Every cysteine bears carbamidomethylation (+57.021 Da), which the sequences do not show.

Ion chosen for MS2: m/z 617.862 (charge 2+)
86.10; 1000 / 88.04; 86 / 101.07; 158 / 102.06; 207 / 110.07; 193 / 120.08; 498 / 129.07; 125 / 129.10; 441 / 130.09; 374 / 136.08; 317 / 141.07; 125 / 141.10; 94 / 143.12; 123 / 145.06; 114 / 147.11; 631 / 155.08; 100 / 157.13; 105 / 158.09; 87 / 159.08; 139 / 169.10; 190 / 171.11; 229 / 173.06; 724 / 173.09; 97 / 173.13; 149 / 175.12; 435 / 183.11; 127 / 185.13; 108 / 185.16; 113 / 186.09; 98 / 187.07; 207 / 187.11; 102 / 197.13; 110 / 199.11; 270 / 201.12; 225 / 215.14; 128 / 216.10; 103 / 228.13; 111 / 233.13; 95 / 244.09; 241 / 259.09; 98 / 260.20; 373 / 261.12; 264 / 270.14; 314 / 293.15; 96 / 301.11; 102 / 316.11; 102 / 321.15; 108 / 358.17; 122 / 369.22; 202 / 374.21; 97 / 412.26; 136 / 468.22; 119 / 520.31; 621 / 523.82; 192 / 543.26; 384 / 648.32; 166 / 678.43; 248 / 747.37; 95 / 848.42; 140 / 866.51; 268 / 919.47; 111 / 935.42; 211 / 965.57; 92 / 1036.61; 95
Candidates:
1. TPAVSTPVIPPR (confidence 90%)
Mods: none | Elemental formula: C56H95N15O16 | Calculated monoisotopic mass: 1233.7081 Da | Bond coverage: 5 of 11 | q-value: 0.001 | Protein: Protein let-418 (let-418, G5EBZ4) | Residues: 163-174 | Species: Caenorhabditis elegans | Order taken from the database: T1-P2, V4-T6, P7-I9
Annotated peaks:
* 86.10 = immonium L/I
* 158.09 = y1-NH3
* 171.11 = a2
* 175.12 = y1
* 199.11 = b2
* 270.14 = b3
* 369.22 = y3
* 678.43 = y6
* 866.51 = b9
* 965.57 = y9
* 1036.61 = y10

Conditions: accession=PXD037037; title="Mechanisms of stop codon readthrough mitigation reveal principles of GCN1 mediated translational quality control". Species listed for the study: Caenorhabditis elegans and Homo sapiens. Cleavage enzyme: trypsin. Tandem mass spectra were obtained on Q Exactive HF by means of HCD fragmentation.